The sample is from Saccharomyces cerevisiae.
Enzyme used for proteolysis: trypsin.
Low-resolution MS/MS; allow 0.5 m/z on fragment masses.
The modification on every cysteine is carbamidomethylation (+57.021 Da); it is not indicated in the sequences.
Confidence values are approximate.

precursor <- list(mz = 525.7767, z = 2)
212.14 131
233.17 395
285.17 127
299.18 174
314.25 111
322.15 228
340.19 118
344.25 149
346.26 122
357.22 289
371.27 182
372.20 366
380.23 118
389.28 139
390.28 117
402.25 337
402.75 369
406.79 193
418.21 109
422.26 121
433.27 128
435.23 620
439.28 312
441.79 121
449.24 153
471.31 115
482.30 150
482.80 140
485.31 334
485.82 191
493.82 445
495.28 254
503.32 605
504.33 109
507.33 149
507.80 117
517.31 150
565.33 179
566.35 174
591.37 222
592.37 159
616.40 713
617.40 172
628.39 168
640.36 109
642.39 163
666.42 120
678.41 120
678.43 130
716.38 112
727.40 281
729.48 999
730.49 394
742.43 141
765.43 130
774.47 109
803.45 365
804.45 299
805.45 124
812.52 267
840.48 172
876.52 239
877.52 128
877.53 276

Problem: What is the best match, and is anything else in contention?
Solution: SSM(ox)LLNELK
Match confidence: very high

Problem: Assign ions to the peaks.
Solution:
322.15	b3
371.27	y3-H2O
372.20	y3-NH3
389.28	y3
435.23	b4
482.30	y8²⁺
503.32	y4
504.33	y4 iso1
616.40	y5
617.40	y5 iso1
729.48	y6
730.49	y6 iso1
876.52	y7
877.52	y7 iso1

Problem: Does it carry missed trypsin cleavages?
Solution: No missed sites.

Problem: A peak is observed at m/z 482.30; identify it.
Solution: The m/z 482.30 peak is y8²⁺, meaning the last 8 residues (SMLLNELK), charge 2+.